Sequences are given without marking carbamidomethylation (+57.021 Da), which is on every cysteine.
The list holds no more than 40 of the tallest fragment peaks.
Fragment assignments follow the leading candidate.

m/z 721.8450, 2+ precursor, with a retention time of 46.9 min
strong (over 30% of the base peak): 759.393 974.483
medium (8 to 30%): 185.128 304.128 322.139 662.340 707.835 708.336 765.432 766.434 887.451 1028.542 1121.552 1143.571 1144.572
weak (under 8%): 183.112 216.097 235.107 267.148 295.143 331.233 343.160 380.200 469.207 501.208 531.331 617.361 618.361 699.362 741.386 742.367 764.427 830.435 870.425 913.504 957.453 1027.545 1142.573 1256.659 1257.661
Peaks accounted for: 662.340 [y(5)+] | 759.393 [y(6)+] | 380.200 [y(6)++] | 887.451 [y(7)+] | 974.483 [y(8)+] | 1121.552 [y(9)+] | 322.139 [b(3)+] | 469.207 [b(4)+] | 742.367 [y(6)-NH3+] | 870.425 [y(7)-NH3+] | 957.453 [y(8)-NH3+] | 304.128 [b(3)-H2O+] | 216.097 [int. SQ] | 235.107 [int. SF] | 267.148 [int. FF-CO] | 295.143 [int. FF]
Proposed sequence: SSFFSQPPFGWR
Assignment confidence: 90%
Mods: none; Calculated monoisotopic mass: 1441.6779 Da; Mass error: -1.7 ppm; Bond coverage: 5 of 11; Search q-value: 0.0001; Neutral mass: 1441.675 Da; Residues the ladder does not order: S1-F3, P8-R12

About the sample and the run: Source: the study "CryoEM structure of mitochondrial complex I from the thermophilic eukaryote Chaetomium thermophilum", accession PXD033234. Sample from Thermochaetoides thermophila. Sample details: material: purified mitochondrial complex I. Peptides were produced with trypsin as the protease. The measurements used Orbitrap Fusion Lumos as the mass spectrometer and HCD for fragmentation.